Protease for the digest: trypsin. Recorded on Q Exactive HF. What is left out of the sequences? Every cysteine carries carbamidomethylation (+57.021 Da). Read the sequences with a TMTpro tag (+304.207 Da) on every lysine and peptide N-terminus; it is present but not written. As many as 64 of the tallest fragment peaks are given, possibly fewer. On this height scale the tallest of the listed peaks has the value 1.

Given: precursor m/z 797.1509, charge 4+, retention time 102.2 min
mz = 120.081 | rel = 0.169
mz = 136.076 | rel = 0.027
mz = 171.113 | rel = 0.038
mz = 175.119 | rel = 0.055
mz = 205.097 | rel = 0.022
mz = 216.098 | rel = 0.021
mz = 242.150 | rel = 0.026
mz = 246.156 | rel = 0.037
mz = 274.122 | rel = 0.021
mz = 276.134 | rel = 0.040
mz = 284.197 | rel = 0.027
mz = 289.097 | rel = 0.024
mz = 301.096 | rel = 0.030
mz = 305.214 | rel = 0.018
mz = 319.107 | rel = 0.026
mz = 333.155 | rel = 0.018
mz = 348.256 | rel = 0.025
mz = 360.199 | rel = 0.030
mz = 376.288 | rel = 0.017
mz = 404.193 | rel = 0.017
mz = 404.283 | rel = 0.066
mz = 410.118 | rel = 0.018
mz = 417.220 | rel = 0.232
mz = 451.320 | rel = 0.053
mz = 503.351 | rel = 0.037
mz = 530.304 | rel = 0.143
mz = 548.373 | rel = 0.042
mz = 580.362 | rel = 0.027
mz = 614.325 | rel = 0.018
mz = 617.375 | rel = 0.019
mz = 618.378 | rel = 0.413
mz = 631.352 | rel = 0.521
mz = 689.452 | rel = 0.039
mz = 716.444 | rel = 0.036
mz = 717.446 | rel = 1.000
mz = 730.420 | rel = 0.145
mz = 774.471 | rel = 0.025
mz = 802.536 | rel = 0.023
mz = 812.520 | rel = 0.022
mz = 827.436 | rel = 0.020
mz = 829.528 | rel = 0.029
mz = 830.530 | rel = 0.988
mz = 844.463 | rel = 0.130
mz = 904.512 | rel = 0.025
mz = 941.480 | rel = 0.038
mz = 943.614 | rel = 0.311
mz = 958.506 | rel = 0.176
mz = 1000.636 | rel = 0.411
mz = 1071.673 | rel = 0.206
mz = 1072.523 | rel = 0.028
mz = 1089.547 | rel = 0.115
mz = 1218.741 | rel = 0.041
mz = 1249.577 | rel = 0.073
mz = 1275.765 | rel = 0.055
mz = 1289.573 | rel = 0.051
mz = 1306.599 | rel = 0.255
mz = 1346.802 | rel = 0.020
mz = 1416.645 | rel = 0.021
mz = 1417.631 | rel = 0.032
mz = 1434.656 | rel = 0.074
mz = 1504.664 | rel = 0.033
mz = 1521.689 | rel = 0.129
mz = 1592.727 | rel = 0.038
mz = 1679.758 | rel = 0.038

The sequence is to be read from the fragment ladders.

The precursor, m/z 797.1509 with charge state 4+, has neutral mass 3184.574 Da.

y series from the C-terminal end, starting value H2O + H+ (19.018):
y1 175.119: +156.101 = R
y2 246.156: +71.037 = A
y3 360.199: +114.043 = N
y4 417.220: +57.021 = G
y5 530.304: +113.084 = L/I
y6 631.352: +101.048 = T
y7 730.420: +99.068 = V
y8 844.463: +114.043 = N
y9 958.506: +114.043 = N
y10 1089.547: +131.041 = M
y11 1249.577: +160.030 = C(+57.02)
y12 1306.599: +57.022 = G
y13 1434.656: +128.057 = Q
y14 1521.689: +87.033 = S
y15 1592.727: +71.038 = A
y16 1679.758: +87.031 = S
Between the last y ion and the whole peptide (MH+): 1505.82 = an open gap

b ions in order from the N-terminus, measured from a proton (1.007):
b1 404.283: +403.276 = V with the terminal +304.21
b2 503.351: +99.068 = V
b3 618.378: +115.027 = D
b4 717.446: +99.068 = V
b5 830.530: +113.084 = L/I
b6 943.614: +113.084 = L/I
b7 1000.636: +57.022 = G
b8 1071.673: +71.037 = A
b9 1218.741: +147.068 = F
b10 1275.765: +57.024 = G
b11 1346.802: +71.037 = A

b 1346.802 plus y 1679.758 differs from the neutral mass plus two protons by 160.03 = C(+57.02)

matched_peptide = VVDVILGAFGACSASQGCMNNVTLGNAR; calculated_mass = 3184.575 Da. Note that the steps do not separate L from I.

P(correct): 0.99
Labelled peaks: 717.446: b4; 830.530: b5; 631.352: y6; 618.378: b3; 1000.636: b7; 943.614: b6; 1306.599: y12; 417.220: y4; 1071.673: b8; 958.506: y9; 120.081: immonium F; 730.420: y7; 530.304: y5; 844.463: y8; 1521.689: y14; 1089.547: y10; 1434.656: y13; 1249.577: y11; 404.283: b1; 1275.765: b10; 175.119: y1; 1289.573: y12-NH3; 1218.741: b9; 276.134: int(GAF); 689.452: a4; 171.113: int(LG); 1592.727: y15; 941.480: y9-NH3; 1679.758: y16; 503.351: b2; 246.156: y2; 1504.664: y14-NH3; 1417.631: y13-NH3; 360.199: y3; 301.096: int(ACS-H2O); 1072.523: y10-NH3; 284.197: int(ILG); 319.107: int(ACS); 242.150: int(LGA); 289.097: int(GAC); 802.536: a5; 205.097: int(FG); 812.520: b5-H2O; 216.098: int(SQ); 1416.645: y13-H2O; 1346.802: b11; 827.436: y8-NH3; 614.325: y6-NH3; 333.155: int(GAFG); 305.214: cleaved tag; 376.288: a1